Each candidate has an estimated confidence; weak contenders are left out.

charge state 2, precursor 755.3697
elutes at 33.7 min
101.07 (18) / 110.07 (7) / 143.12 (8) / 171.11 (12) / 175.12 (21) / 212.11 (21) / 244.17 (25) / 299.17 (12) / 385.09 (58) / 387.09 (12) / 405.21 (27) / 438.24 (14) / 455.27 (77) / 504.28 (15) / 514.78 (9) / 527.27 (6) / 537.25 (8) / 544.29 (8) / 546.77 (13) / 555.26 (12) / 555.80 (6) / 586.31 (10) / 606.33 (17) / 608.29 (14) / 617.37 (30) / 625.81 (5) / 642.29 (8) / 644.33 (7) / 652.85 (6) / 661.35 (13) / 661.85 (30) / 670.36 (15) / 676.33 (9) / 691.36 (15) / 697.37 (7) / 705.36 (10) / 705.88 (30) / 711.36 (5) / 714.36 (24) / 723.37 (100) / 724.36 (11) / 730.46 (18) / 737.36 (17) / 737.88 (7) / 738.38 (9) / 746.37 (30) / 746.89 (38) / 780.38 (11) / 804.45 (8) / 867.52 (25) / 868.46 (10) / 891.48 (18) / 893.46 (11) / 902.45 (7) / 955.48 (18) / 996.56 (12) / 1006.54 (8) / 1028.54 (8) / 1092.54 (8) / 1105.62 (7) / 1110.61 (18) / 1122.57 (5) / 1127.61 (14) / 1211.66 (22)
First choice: TGTGTHSLFGTQM[+15.9949]R
Chance of being right: 0.90
Could also be: none found
PTMs: oxidation on M13 | Theoretical neutral mass: 1508.7042 Da | Precursor mass error: +13.7 ppm | Matched intensity: 32% | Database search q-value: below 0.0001
Peak labels:
723.37 → p-CH4SO++
175.12 → y1
101.07 → Q immonium
891.48 → y8-CH4SO
955.48 → y8
737.36 → b8-H2O
691.36 → y6-CH4SO
608.29 → y5
546.77 → y9++
555.26 → b6
676.33 → y12++
514.78 → y9-CH4SO++
544.29 → y5-CH4SO
642.29 → b7
537.25 → b6-H2O
1028.54 → y9-CH4SO
1092.54 → y9
804.45 → y7-CH4SO
644.33 → y12-CH4SO++
110.07 → H immonium
902.45 → b9
527.27 → a6
625.81 → y11++
Probable second peptide in the scan: VAQTNEHILVTER (2+, m/z 755.41): b2 171.11, b3 299.17, y3 405.21, y4 504.28, y5 617.37, y6 730.46, b7 780.38, y7 867.52, b8 893.46, y8 996.56, b9 1006.54, b10 1105.62, y9 1110.61, y10 1211.66

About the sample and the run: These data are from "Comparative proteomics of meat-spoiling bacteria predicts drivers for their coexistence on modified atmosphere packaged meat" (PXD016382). Enzyme used for proteolysis: trypsin. Spectra from Q Exactive HF-X, fragmentation method HCD.